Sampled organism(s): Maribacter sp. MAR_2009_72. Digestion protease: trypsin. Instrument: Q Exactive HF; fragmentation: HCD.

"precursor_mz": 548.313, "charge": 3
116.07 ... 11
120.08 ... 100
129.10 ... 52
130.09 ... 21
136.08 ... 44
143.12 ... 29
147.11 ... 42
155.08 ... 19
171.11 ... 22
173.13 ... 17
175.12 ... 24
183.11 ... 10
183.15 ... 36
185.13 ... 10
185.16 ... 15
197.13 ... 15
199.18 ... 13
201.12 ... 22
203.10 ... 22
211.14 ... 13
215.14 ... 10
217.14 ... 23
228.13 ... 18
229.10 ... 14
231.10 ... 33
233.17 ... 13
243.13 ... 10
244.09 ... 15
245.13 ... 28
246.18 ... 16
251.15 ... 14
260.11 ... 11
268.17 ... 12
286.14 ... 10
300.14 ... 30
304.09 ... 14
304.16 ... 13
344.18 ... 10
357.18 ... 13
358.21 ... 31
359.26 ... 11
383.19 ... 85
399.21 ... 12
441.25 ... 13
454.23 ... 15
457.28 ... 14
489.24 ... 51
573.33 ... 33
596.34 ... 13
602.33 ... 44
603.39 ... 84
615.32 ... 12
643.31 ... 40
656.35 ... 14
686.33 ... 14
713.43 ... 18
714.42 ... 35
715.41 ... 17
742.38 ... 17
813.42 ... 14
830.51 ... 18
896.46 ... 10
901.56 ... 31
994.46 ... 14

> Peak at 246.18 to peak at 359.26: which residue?
The interval measures 113.08 and matches leucine or isoleucine (L/I), residue mass 113.08.

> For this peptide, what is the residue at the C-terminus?
K (lysine).

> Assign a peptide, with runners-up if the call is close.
{"TELPMAVAVQPFLVK": "confident"}

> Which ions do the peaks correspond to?
120.08 -> imm F | 129.10 -> y1-H2O | 130.09 -> y1-NH3 | 147.11 -> y1 | 203.10 -> a2 | 231.10 -> b2 | 246.18 -> y2 | 300.14 -> PMA internal | 344.18 -> b3 | 358.21 -> PFL internal | 359.26 -> y3 | 399.21 -> PMAV internal | 457.28 -> PFLV internal | 603.39 -> y5 | 615.32 -> a6 | 643.31 -> b6 | 714.42 -> y6-NH3 | 742.38 -> b7 | 813.42 -> b8 | 830.51 -> y7 | 901.56 -> y8

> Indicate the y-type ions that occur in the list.
y1, y2, y3, y5, y7 and y8.

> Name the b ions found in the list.
b2, b3, b6, b7 and b8.